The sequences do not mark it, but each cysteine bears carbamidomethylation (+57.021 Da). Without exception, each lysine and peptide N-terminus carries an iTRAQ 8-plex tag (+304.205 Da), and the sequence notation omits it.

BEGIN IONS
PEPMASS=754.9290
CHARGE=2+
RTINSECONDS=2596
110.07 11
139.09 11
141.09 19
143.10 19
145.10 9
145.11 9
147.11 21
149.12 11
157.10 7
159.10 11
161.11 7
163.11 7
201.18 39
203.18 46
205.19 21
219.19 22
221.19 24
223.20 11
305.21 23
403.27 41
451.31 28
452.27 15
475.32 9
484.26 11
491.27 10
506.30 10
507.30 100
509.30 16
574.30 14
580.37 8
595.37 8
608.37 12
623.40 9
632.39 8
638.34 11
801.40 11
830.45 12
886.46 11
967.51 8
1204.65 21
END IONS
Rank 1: GEFYIGSK
Certainty: strong
Chemical formula: C56[13C]14H109N15[15N]2O19 | Monoisotopic mass: 1507.8496 Da | Share of listed intensity explained: 10% | Bonds covered: 5 of 7 | Observed mass: 1507.843 Da | Order taken from the database: G1-E2, G6-S7
Fragment annotation: 451.31 y1; 491.27 b2; 595.37 y3; 638.34 b3; 801.40 b4

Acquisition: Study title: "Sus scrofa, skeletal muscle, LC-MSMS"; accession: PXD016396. This one is from Sus scrofa domesticus. Conditions of this sample: run type: fraction series; strain: Duroc x Landrace x Large White crossbred; material: longissimus dorsi skeletal muscle; multiplexed diets: control (1.31% lysine), lysine deficiency (0.83% lysine), lysine rescue, pooled reference; fraction: 14. Proteins were cut into peptides with trypsin. Spectra from Orbitrap Fusion, fragmentation method HCD.